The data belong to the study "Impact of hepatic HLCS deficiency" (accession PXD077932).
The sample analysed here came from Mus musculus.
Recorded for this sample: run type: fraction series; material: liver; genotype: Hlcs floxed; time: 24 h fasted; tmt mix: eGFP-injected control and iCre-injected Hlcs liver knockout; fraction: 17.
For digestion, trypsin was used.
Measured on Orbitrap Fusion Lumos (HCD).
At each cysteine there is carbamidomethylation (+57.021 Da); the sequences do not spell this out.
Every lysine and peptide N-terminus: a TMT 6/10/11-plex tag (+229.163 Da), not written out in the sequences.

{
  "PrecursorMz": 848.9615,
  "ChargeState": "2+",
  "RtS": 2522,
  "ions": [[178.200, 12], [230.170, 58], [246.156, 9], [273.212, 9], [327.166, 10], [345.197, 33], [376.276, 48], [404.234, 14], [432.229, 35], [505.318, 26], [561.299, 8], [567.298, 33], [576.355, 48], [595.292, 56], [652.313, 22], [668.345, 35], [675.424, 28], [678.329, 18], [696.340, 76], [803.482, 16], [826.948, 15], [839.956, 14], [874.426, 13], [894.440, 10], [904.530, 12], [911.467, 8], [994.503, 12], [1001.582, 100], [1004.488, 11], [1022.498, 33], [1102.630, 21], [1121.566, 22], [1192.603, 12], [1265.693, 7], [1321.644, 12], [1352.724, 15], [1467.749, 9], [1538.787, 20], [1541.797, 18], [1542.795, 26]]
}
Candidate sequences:
1. DSYTPTQVAEK | 0.99
Mods: only the fixed ones; Monoisotopic mass: 1695.9085 Da; Precursor error: -0.0 ppm; Share of listed intensity explained: 83%; Bond coverage: 10 of 10; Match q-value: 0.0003; Source protein: Glutamine-dependent NAD(+) synthetase (Nadsyn1, Q711T7); Protein positions: 625-635; Neutral mass: 1695.908 Da; Residues whose order the peaks leave open: none
Identified fragments: 230.170 is whole tag; 327.166 is PTQ internal; 345.197 is b1; 376.276 is y1; 404.234 is a2; 432.229 is b2; 505.318 is y2; 567.298 is a3; 576.355 is y3; 595.292 is b3; 668.345 is a4; 675.424 is y4; 678.329 is b4-H2O; 696.340 is b4; 803.482 is y5; 839.956 is precursor-H2O²⁺; 894.440 is b6; 904.530 is y6; 994.503 is a7; 1001.582 is y7; 1004.488 is b7-H2O; 1022.498 is b7; 1102.630 is y8; 1121.566 is b8; 1192.603 is b9; 1265.693 is y9; 1321.644 is b10; 1352.724 is y10